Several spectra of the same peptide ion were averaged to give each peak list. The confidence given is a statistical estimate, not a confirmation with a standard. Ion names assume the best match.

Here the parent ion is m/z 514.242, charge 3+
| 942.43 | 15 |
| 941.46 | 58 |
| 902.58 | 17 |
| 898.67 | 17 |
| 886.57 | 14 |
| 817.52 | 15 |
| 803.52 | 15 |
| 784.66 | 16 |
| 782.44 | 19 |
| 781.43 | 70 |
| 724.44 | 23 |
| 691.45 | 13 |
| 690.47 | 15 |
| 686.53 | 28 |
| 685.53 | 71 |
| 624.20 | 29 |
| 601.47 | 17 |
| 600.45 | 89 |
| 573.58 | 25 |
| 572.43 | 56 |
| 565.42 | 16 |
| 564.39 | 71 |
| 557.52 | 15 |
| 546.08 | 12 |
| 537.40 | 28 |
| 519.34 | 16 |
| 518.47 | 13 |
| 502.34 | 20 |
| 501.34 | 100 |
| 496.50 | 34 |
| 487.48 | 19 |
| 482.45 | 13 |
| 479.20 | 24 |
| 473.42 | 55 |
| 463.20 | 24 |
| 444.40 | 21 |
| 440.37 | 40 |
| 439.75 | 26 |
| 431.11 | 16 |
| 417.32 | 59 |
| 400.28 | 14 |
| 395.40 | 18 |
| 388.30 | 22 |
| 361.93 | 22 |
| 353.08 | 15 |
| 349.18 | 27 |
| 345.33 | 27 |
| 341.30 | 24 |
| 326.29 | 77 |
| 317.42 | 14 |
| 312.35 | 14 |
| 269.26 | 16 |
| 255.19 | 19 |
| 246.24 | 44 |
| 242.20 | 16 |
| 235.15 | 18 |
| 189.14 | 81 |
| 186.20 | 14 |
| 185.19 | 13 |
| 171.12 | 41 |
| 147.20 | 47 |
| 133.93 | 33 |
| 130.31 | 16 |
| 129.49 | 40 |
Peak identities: 417.32 [y4], 564.39 [y5 +F], 724.44 [y6 +C[+57.0215]], 781.43 [y7 +G], 941.46 [y8 +C[+57.0215]], 388.30 [b4], 501.34 [b5 +L], 600.45 [b6 +V], 817.52 [b8 +C[+57.0215]G], 186.20 [a2], 400.28 [y4-NH3 or b8-H2O++], 502.34 [b5 iso1], 565.42 [y5 iso1], 601.47 [b6 iso1], 782.44 [y7 iso1], 942.43 [y8 iso1]
Best hit: RGSSLVC[+57.0215]GC[+57.0215]FGQGR
Conf.: secure, 99%
Modifications: carbamidomethylation on C7 and carbamidomethylation on C9
Monoisotopic mass: 1539.7035 Da
Order not fixed by the main ion series: R1-S4, G11-R14

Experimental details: Biological source: Zea mays. Fragmented using HCD. MS2 resolution: low (0.5 m/z tolerance).